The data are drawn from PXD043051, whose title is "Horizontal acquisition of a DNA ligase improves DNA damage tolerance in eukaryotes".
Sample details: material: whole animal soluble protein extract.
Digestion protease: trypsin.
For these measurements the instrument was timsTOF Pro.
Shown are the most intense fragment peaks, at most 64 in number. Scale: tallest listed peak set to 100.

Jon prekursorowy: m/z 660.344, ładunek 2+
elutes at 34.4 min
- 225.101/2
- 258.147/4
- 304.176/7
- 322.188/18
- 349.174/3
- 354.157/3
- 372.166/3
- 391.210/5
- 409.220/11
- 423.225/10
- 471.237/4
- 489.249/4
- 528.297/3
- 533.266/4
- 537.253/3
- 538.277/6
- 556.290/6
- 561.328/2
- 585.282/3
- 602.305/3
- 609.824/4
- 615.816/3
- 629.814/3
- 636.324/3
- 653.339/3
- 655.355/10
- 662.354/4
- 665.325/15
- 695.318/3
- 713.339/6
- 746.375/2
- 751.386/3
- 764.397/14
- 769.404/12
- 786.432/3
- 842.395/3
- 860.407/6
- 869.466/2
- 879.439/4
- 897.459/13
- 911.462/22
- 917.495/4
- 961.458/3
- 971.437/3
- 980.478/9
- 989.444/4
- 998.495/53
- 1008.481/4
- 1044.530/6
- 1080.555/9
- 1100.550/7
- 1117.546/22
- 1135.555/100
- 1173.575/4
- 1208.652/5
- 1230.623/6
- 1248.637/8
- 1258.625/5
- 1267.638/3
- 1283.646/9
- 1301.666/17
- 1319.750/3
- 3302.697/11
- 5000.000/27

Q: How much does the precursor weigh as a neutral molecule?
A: Subtract 1.00728 from the m/z and multiply the result by 2: 1318.673 Da.

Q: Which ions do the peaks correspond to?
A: internal HS = 225.101 | y2-H2O = 258.147 | b3-H2O = 304.176 | b3 = 322.188 | internal HSF-H2O = 354.157 | internal HSF = 372.166 | b4-H2O = 391.210 | b4 = 409.220 | y3 = 423.225 | internal HSFV = 471.237 | internal FVNQ = 489.249 | a5 = 528.297 | y4-H2O = 533.266 | b5-H2O = 538.277 | b5 = 556.290 | y10-H2O²⁺ = 615.816 | b6 = 655.355 | y5 = 665.325 | b7-H2O = 751.386 | y6 = 764.397 | b7 = 769.404 | a8 = 869.466 | b8-H2O = 879.439 | b8 = 897.459 | y7 = 911.462 | y8-H2O = 980.478 | y8 = 998.495 | b9 = 1044.530 | y9-H2O = 1117.546 | y9 = 1135.555 | b10 = 1173.575 | y10-H2O = 1230.623 | y10 = 1248.637

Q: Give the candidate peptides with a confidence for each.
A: ALHSFVNQFEK [99%]

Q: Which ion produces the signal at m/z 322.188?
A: The annotation at m/z 322.188 is b3, which stands for the first 3 residues (ALH), charge 1+.

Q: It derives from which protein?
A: ubiquitinyl hydrolase 1 (XAT740_LOCUS56546, A0A816FCL4, Adineta ricciae), residues 383 to 393; it is shared, with other genes numbering 4.

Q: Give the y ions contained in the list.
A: y3, y5, y6, y7, y8, y9 and y10.

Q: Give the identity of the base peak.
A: You are looking at y9 at m/z 1135.555, which corresponds to the last 9 residues (HSFVNQFEK), charge 1+.